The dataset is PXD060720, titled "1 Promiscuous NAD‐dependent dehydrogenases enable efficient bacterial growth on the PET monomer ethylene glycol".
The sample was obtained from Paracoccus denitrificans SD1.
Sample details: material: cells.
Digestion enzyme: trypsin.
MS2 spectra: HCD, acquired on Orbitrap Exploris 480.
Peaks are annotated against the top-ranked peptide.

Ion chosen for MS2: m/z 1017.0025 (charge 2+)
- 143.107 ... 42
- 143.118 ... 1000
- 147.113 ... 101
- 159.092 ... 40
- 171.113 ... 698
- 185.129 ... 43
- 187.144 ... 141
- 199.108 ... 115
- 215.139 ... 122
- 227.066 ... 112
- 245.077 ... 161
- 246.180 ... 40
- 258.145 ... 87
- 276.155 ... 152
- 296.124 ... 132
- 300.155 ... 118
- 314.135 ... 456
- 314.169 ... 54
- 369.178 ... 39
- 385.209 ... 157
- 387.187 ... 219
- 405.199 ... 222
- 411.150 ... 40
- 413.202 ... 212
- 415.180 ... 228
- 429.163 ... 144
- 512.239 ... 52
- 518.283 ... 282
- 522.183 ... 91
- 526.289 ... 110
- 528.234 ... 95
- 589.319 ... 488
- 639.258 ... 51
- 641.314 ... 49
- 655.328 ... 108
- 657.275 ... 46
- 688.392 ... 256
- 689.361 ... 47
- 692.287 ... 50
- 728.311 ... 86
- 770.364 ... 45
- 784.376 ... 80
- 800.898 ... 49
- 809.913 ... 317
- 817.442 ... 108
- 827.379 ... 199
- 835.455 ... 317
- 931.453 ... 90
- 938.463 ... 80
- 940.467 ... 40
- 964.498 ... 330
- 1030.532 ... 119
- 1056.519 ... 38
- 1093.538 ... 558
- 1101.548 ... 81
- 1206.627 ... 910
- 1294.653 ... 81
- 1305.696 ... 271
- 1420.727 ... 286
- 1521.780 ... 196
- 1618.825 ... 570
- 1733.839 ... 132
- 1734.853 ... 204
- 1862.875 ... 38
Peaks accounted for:
- 143.118: a2
- 1206.627: y10
- 171.113: b2
- 1618.825: y14
- 1093.538: y9
- 589.319: y5
- 314.135: int DPT
- 964.498: y8
- 809.913: y14²⁺
- 835.455: y7
- 1420.727: y12
- 518.283: y4
- 1305.696: y11
- 688.392: y6
- 415.180: b4
- 405.199: y3
- 387.187: y3-H2O
- 413.202: int PTDV
- 1734.853: y15 iso1
- 827.379: b8
- 1521.780: y13
- 245.077: int ED
- 276.155: y2
- 429.163: int DPTD
- 296.124: int DPT-H2O
- 1733.839: y15
- 300.155: b3
- 199.108: int PT
- 227.066: int ED-H2O
- 526.289: int PTDVL
- 817.442: y7-H2O
- 655.328: int PTDVLE
- 147.113: y1
- 258.145: y2-H2O
- 728.311: b7
- 314.169: int ALE
- 512.239: b5
- 185.129: int AL
- 940.467: b9
- 1862.875: y16
Top hit: GIEDPTDVLEEFVALEEK [0.99]
PTMs: none
Theoretical neutral mass: 2031.9888 Da
Share of listed intensity explained: 86%
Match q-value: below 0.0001
Protein: TRAP dicarboxylate transporter-DctP subunit (Pden_3540, A1B7W6)
Organism: Paracoccus denitrificans
Order not fixed by the main ion series: G1-I2